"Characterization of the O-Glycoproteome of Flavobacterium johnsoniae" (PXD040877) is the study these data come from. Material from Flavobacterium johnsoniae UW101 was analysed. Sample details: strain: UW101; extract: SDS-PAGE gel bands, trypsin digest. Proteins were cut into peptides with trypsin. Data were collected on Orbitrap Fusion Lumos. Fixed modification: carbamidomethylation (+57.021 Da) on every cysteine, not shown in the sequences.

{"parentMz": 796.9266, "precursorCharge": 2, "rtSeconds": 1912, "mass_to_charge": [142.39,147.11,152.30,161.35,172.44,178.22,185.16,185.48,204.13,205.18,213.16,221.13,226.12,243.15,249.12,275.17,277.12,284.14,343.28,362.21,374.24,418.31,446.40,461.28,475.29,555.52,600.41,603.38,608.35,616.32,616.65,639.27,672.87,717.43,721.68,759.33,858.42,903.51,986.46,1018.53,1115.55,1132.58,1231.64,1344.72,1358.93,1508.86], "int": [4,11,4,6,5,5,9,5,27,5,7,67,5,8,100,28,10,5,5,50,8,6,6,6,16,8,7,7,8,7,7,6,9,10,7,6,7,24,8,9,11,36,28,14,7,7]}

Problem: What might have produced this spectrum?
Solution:
1. TFLVNDWNKTVAGK	99%

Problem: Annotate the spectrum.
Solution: 147.11 = y1+, 185.16 = int LV-CO, 204.13 = y2+, 213.16 = int LV, 221.13 = a2+, 243.15 = int NK, 249.12 = b2+, 275.17 = y3+, 362.21 = b3+, 374.24 = y4+, 461.28 = b4+, 475.29 = y5+, 603.38 = y6+, 616.32 = y11++, 672.87 = y12++, 717.43 = y7+, 858.42 = b7-H2O+, 903.51 = y8+, 1018.53 = y9+, 1115.55 = y10-NH3+, 1132.58 = y10+, 1231.64 = y11+, 1344.72 = y12+

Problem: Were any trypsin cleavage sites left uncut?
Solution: Yes: after K9 (1 in all).

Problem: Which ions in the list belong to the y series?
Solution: y1, y2, y3, y4, y5, y6, y7, y8, y9, y10, y11 and y12.

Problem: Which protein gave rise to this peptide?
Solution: Secretion system C-terminal sorting domain-containing protein (Fjoh_2150, A5FHZ4), residues 232 to 245.